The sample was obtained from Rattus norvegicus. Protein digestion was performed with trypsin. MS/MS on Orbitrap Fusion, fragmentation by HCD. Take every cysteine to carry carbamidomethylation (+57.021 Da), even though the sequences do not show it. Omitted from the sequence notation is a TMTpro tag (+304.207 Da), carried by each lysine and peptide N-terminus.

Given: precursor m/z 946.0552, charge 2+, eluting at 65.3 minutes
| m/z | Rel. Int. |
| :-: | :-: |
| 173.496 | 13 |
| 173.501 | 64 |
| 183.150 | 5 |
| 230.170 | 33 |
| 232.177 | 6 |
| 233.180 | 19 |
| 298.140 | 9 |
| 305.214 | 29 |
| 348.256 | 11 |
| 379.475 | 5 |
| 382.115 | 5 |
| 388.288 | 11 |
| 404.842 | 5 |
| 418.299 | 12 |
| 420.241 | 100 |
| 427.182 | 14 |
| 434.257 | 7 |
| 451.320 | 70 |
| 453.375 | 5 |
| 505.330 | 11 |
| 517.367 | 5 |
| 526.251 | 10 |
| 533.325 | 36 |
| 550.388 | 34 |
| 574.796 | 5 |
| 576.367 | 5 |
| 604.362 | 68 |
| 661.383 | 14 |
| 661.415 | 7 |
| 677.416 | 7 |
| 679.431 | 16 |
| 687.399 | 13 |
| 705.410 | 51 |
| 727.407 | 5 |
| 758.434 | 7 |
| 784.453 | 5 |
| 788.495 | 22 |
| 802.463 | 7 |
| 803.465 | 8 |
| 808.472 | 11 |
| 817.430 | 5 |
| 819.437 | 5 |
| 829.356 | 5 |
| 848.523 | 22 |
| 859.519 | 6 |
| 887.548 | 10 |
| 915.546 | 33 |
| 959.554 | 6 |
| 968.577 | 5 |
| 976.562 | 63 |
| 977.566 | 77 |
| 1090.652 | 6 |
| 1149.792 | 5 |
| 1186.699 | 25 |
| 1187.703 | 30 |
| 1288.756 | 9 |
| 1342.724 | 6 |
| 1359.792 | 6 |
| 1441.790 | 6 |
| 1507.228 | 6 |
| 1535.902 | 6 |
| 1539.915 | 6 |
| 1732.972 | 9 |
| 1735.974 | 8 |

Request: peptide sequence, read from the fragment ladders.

Neutral precursor mass: 1890.096 Da, from m/z 946.0552 at charge 2+.

y series (read from the C-terminus; start 19.018, water plus a proton):
y1 451.320: +432.302 = K(+304.21)
y2 550.388: +99.068 = V
y3 679.431: +129.043 = E
y4 808.472: +129.041 = E
y6 976.562: +168.090 = possibly A + P
y8 1186.699: +210.137 = possibly L/I + P
Delta (MH+ - last y): 704.40 = a gap, left open

b series, N-terminal residue first, counted from a proton (1.007):
b1 420.241: +419.234 = D with the terminal +304.21
b2 533.325: +113.084 = L/I
b3 604.362: +71.037 = A
b4 705.410: +101.048 = T
b5 802.463: +97.053 = P
b6 915.546: +113.083 = L/I

Together the steps give DLATPL[168.090 Da]EEVK, with each open stretch written as its mass. Leu and Ile weigh the same, so both are written L.

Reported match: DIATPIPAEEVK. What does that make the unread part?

The gap of 168.090 is PA, calculated 168.090.
The whole peptide comes to 1890.096 Da, against 1890.096 measured.

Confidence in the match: very strong, 99%
Annotated peaks: 298.140 (PAE internal), 305.214 (tag ion), 420.241 (b1+), 427.182 (PAEE internal), 451.320 (y1+), 505.330 (a2+), 526.251 (PAEEV internal), 533.325 (b2+), 550.388 (y2+), 576.367 (a3+), 604.362 (b3+), 661.415 (y3-H2O+), 677.416 (a4+), 679.431 (y3+), 687.399 (b4-H2O+), 705.410 (b4+), 784.453 (b5-H2O+), 802.463 (b5+), 808.472 (y4+), 887.548 (a6+), 915.546 (b6+), 976.562 (y6+), 977.566 (y6+ isotope), 1186.699 (y8+), 1187.703 (y8+ isotope)